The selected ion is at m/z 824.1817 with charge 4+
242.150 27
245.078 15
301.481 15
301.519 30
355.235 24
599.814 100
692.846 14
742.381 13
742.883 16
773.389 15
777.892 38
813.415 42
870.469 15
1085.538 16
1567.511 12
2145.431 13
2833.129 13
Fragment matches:
- y11 2+, 599.81
- y13 2+, 692.85
- y14 2+, 742.38
- y15 2+, 777.89
- y16 2+, 813.42
- b3, 242.15
- b4, 355.24
- b11, 1085.54
- int. DE, 245.08
- y14 2+ isotope, 742.88
Candidates:
#1 AAVILSNSAEELDELLAAVADPAADALAEERR | 0.90
PTMs: none
Molecular formula: C140H233N39O52
Theoretical neutral mass: 3292.6787 Da
Mass error: +5.8 ppm
Cleavages seen: 8 of 31
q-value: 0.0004
Protein's organism: Streptomyces peucetius
Residues the ladder does not order: A1-V3, L5-E11, L12-L16, A20-D21, P22-R32

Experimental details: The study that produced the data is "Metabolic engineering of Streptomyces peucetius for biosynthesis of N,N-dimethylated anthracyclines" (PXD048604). The sample derives from Streptomyces peucetius subsp. caesius. The protein sample was treated with trypsin for digestion. Fragmentation was carried out by HCD, with Q Exactive HF as the instrument.